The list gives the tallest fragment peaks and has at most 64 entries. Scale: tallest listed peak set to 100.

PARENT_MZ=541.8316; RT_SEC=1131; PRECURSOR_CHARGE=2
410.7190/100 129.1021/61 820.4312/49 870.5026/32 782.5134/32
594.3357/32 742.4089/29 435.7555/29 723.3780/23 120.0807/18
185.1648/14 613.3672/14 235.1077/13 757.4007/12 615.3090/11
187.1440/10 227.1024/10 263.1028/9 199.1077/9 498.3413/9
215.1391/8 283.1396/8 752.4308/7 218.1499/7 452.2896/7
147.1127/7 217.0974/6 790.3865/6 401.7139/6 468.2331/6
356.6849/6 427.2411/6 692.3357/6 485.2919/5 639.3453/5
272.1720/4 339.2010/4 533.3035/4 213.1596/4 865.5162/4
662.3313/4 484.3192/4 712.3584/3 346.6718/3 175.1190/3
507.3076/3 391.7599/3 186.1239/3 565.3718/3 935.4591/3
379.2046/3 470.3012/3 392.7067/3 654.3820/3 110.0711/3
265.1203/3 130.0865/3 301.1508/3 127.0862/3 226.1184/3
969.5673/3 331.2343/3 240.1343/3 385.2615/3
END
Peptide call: LVKEDILPR - near certain, 99%
Theoretical neutral mass: 1081.6495 Da
Precursor error: -0.8 ppm
Bond coverage: 8 of 8
From protein: Orotate phosphoribosyltransferase (pyrE, B2UPP1)
Protein positions: 56-64
Protein's organism: Akkermansia muciniphila
Matched peaks:
m/z 175.12: y1
m/z 185.16: a2
m/z 213.16: b2
m/z 272.17: y2
m/z 385.26: y3
m/z 427.24: y7-NH3^2+
m/z 435.76: y7^2+
m/z 452.29: b4-H2O
m/z 470.30: b4
m/z 485.29: y8^2+
m/z 498.34: y4
m/z 613.37: y5
m/z 742.41: y6
m/z 870.50: y7
m/z 969.57: y8
Likely also present: FDPESFRGK, 2+, precursor 541.77. Ions: y1 147.11, b2 263.10, y4 507.31, y5 594.34, y6 723.38, y7 820.43, y8 935.46

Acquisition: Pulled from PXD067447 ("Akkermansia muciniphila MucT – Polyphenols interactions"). Organism of origin: Akkermansia muciniphila ATCC BAA-835. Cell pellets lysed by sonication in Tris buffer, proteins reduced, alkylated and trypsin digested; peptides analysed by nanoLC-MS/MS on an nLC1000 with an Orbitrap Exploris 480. Conditions of this sample: strain: MucT (ATCC BAA-835); material: cells; medium: basal medium; treatment: vehicle control; time: 12 h. Proteins were proteolysed with trypsin. How were the spectra acquired? On Orbitrap Exploris 480, using HCD.